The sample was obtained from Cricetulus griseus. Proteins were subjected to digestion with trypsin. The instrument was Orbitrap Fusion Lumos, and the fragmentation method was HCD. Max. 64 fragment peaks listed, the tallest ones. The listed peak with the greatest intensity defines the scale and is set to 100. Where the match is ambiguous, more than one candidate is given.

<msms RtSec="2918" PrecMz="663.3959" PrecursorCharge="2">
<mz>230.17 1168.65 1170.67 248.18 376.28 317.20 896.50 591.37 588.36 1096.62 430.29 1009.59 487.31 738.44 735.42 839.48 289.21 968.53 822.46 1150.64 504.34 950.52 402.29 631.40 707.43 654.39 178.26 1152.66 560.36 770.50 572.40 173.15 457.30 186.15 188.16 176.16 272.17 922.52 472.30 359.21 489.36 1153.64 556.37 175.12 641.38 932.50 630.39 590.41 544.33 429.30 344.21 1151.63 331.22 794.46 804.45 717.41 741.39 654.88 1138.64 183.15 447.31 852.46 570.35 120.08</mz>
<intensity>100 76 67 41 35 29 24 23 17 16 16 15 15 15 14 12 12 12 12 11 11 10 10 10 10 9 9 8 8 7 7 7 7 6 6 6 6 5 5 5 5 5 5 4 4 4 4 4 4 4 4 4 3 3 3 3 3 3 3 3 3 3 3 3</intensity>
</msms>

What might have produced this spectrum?
(+229.16)-SLGTFSQK(+229.16)
Estimated probability: 99%
Not ruled out: none

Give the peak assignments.
376.28: y1
504.34: y2
591.37: y3
738.44: y4
839.48: y5
896.50: y6
1009.59: y7
317.20: b1
430.29: b2
487.31: b3
588.36: b4
735.42: b5
822.46: b6
950.52: b7
570.35: b4-H2O
717.41: b5-H2O
804.45: b6-H2O
932.50: b7-H2O
289.21: a1
402.29: a2
560.36: a4
707.43: a5
794.46: a6
922.52: a7
654.39: p-H2O++
654.88: p-NH3++
120.08: immonium F
230.17: cleaved tag

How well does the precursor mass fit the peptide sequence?
Expected m/z 663.3951; deviation +1.2 ppm.

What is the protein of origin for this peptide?
Alpha-2-macroglobulin (I79_001343, G3GUI1), residues 1507 to 1514; number of other genes with the same peptide: 1.

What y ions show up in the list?
y1, y2, y3, y4, y5, y6 and y7.

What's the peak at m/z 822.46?
m/z 822.46: b6, the first 6 residues (SLGTFS), charge 1+.